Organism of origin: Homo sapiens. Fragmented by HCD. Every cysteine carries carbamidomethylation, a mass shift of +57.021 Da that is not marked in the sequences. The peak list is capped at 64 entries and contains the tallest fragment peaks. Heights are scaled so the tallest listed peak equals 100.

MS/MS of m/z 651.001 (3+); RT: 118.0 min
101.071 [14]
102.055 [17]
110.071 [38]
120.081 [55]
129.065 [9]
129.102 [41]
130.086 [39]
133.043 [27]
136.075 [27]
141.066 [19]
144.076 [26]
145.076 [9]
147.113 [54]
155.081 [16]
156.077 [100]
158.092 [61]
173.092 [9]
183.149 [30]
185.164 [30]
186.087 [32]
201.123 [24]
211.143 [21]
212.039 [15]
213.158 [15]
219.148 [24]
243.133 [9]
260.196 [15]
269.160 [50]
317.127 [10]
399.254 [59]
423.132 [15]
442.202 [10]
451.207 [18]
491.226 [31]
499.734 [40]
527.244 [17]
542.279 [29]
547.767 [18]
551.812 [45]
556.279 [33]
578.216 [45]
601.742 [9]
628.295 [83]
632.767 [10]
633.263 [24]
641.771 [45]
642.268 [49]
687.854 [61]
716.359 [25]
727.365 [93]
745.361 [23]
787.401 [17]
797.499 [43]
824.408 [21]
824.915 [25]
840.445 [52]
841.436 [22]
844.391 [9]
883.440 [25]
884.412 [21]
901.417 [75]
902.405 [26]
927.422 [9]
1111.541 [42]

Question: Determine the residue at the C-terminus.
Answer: Histidine (H)

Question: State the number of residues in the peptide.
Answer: The peptide is 18 residues long.

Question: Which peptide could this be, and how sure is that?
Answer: {"NAGTRTNEGPLIVTEELH": "firm"}

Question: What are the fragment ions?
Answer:
156.08  y1
269.16  y2
527.24  y4
628.30  y5
727.37  y6
840.45  y7
883.44  y16²⁺
186.09  b2
844.39  b8
901.42  b9
451.21  b9²⁺
499.73  b10²⁺
1111.54  b11
556.28  b11²⁺
442.20  b9-H2O²⁺
491.23  b10-NH3²⁺
547.77  b11-NH3²⁺
158.09  a2
101.07  internal AG-CO
129.07  internal AG
155.08  internal GP
183.15  internal PL-CO
185.16  internal IV-CO
201.12  internal VT
211.14  internal PL
213.16  internal IV
243.13  internal EL
102.06  E immonium
110.07  H immonium

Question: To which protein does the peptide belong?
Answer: Signal transducer and activator of transcription 1-alpha/beta (STAT1, P42224), residues 414 to 431.